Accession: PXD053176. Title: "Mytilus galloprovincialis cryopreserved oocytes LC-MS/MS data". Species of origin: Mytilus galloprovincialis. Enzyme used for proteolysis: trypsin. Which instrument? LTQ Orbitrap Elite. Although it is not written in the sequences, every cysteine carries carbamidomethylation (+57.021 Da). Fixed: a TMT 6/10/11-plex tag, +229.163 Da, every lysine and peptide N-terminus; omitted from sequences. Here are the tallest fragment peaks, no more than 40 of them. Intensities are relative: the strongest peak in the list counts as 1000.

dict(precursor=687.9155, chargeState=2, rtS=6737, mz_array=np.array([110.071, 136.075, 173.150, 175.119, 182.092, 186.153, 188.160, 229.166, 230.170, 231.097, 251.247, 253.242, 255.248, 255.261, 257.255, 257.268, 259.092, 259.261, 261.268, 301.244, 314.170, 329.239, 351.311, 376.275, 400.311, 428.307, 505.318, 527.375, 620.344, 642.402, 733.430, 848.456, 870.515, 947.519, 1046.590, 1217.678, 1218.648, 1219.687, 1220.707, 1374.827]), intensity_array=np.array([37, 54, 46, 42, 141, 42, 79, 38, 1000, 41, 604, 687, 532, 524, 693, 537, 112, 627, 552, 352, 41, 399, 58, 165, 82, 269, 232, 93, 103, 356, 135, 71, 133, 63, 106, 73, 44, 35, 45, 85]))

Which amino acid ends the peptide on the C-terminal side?
Lysine, K.

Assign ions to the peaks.
376.28 y1
505.32 y2
620.34 y3
733.43 y4
848.46 y5
947.52 y6
1046.59 y7
329.24 b1
428.31 b2
527.38 b3
642.40 b4
870.52 b6
301.24 a1
400.31 a2
1374.83 precursor
314.17 int. VVD
230.17 cleaved tag

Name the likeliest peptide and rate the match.
VVVDIDEK
Confidence: 0.99

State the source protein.
Beta-1,4-galactosyltransferase 1 (MGAL_10B044209, A0A8B6EX30), residues 422 to 429.

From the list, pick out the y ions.
y1, y2, y3, y4, y5, y6 and y7.

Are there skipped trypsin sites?
No.

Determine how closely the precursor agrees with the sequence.
The mass error is -0.5 ppm, as the calculated m/z is 687.9159.